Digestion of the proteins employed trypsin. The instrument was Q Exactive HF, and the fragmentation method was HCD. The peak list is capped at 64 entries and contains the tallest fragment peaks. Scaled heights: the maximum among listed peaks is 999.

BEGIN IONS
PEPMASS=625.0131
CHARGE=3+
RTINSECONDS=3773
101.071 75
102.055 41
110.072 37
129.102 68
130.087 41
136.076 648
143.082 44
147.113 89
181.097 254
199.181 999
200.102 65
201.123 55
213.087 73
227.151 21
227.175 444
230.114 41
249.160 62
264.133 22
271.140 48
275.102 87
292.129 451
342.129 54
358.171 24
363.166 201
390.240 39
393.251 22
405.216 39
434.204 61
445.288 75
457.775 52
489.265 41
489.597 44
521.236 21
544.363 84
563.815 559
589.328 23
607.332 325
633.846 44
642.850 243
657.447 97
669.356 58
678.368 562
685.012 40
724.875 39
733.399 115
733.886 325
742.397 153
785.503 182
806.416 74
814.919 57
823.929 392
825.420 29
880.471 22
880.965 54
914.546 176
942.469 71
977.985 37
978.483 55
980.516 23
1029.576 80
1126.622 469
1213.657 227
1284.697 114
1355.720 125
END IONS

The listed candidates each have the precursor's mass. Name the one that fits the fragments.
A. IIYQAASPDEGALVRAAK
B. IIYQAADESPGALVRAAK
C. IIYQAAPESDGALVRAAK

IIYQAASPDEGALVRAAK, candidate A.

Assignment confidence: confident, 99%
Assignments: 147.113 y1 +K | 445.288 y4 +RAA | 544.363 y5 +V | 657.447 y6 +L | 785.503 y8 +GA | 393.251 y8++ | 914.546 y9 +E | 457.775 y9++ | 1029.576 y10 +D | 1126.622 y11 +P | 563.815 y11++ | 1213.657 y12 +S | 607.332 y12++ | 1284.697 y13 +A | 642.850 y13++ | 1355.720 y14 +A | 678.368 y14++ | 742.397 y15++ +Q | 823.929 y16++ +Y | 880.471 y17++ +I | 227.175 b2 +II | 390.240 b3 +Y | 589.328 b5 +QA | 129.102 y1-H2O | 130.087 y1-NH3 | 201.123 y2-NH3 | 633.846 y13-H2O++ | 669.356 y14-H2O++ | 733.399 y15-H2O++ | 733.886 y15-NH3++ | 814.919 y16-H2O++ | 199.181 a2 | 143.082 int AA | 200.102 int QA | 213.087 int PD | 230.114 int AAS | 264.133 int YQ-CO | 271.140 int QAA | 292.129 int YQ | 342.129 int PDE | 358.171 int QAAS | 363.166 int YQA | 405.216 int IYQ | 434.204 int YQAA | 101.071 immonium Q | 102.055 immonium E | 136.076 immonium Y